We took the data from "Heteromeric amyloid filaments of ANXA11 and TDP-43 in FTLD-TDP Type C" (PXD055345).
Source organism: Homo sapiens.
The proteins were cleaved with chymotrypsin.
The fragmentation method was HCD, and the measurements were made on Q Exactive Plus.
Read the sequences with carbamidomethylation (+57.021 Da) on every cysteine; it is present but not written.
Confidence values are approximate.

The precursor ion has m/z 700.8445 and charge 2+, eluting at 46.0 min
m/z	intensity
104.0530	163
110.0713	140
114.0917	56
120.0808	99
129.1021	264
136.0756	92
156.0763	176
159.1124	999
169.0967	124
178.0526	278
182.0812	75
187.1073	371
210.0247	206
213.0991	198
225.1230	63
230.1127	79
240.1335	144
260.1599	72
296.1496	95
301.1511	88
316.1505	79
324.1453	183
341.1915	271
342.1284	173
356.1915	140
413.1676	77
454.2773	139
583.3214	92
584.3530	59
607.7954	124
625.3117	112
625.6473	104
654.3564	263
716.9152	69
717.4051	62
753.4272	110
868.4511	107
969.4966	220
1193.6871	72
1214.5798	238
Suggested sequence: SVGGMTDVAEIKGH (confident, 99%)
PTMs: none
Elemental formula: C58H97N17O21S
Calculated mass: 1399.6766 Da
Mass error: -1.5 ppm
Bond coverage: 11 of 13
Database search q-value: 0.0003
Source protein: Lon protease homolog, mitochondrial (LONP1, P36776)
Location: 548-561
Stretches of unproven order: S1-V2
Explained peaks:
104.0530 imm. M
110.0713 imm. H
156.0763 y1
159.1124 a2
169.0967 b2-H2O
187.1073 b2
213.0991 y2
301.1511 b4
316.1505 internal TDV
341.1915 y3
454.2773 y4
583.3214 y5
607.7954 y12^2
654.3564 y6
753.4272 y7
868.4511 y8
969.4966 y9
1214.5798 y12